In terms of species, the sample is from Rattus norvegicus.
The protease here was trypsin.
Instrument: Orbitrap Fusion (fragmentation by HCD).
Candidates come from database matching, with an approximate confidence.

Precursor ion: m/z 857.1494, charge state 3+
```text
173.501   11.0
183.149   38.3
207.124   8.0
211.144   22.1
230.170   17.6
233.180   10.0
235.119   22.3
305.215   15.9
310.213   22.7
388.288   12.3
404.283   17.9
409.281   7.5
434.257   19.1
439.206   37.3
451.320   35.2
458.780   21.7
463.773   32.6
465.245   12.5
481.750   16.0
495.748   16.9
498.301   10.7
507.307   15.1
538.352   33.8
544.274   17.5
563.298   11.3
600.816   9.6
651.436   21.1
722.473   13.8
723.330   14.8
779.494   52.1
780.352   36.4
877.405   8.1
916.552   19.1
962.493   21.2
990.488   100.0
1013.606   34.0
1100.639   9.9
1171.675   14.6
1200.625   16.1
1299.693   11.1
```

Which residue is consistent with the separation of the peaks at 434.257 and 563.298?
The match is glutamate (E): gap 129.041, residue mass 129.043.

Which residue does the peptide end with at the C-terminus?
Lysine (K)

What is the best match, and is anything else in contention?
(tmtpro)-EEC(cam)GPLPIVVASPHGALSK(tmtpro)
Reliability: firm

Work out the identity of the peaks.
183.149  internal-PL-CO
207.124  internal-PH-CO
211.144  internal-PL
235.119  internal-PH
305.215  tag ion
310.213  internal-PIV
409.281  internal-PIVV
434.257  b1
451.320  y1
458.780  y6++
498.301  y7-H2O++
507.307  y7++
538.352  y2
563.298  b2
651.436  y3
722.473  y4
723.330  b3
779.494  y5
780.352  b4
877.405  b5
916.552  y6
962.493  a6
990.488  b6
1013.606  y7
1100.639  y8
1171.675  y9
1200.625  b8
1299.693  b9

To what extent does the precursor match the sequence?
The error is +1.3 ppm relative to the theoretical m/z of 857.1483.